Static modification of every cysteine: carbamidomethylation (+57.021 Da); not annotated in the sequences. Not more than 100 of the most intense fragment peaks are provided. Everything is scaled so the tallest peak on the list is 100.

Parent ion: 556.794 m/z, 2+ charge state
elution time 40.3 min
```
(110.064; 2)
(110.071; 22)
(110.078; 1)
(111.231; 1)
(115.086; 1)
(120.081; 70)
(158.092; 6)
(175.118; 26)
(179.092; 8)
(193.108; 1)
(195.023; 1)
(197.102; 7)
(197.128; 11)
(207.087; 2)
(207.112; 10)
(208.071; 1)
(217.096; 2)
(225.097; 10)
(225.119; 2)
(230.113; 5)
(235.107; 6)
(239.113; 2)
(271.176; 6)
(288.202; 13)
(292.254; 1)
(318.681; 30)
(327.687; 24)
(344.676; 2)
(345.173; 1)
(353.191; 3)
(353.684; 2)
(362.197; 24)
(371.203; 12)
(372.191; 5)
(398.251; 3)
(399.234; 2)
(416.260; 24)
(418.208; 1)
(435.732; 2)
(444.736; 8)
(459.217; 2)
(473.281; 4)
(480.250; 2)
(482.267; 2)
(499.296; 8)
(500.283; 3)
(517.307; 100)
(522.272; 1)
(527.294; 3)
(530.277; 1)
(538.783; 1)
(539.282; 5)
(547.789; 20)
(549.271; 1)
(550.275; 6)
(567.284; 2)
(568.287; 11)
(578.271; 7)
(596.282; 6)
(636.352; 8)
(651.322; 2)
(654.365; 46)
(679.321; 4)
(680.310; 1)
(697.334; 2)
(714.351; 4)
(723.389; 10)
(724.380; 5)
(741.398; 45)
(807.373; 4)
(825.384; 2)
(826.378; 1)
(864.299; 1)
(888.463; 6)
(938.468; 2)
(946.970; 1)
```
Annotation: y(4) at 517.307, imm F at 120.081, y(5) at 654.365, y(6) at 741.398, y(5)-H2O^2 at 318.681, y(1) at 175.118, y(3) at 416.260, y(5)^2 at 327.687, y(6)-H2O^2 at 362.197, imm H at 110.071, p-H2O^2 at 547.789, y(2) at 288.202, y(6)^2 at 371.203, a(2) at 197.128, a(5) at 568.287, b(2)-H2O at 207.112, y(6)-H2O at 723.389, int SH at 225.097, y(4)-H2O at 499.296, y(7)^2 at 444.736, y(5)-H2O at 636.352, int SH-CO at 197.102, b(5)-H2O at 578.271, int FS at 235.107, y(2)-NH3 at 271.176, y(7) at 888.463, y(1)-NH3 at 158.092, b(5) at 596.282, b(3) at 372.191, int TQ at 230.113, b(6)-H2O at 679.321, b(7)-H2O at 807.373, y(3)-H2O at 398.251, y(4)-NH3 at 500.283, b(7) at 825.384, y(3)-NH3 at 399.234, int SH-H2O at 207.087, int FS-H2O at 217.096, b(6) at 697.334, int HT at 239.113, y(7)-H2O^2 at 435.732, b(8) at 938.468
Proposed peptide: [Gln->pyro-Glu]-QLFSHTQLR 0.99
Formula: C50H77N15O14 | Explained intensity: 89% | Protein's organism: Homo sapiens | Stretches of unproven order: Q1-L2

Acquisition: The sample material stems from Homo sapiens. Fragmentation technique: HCD.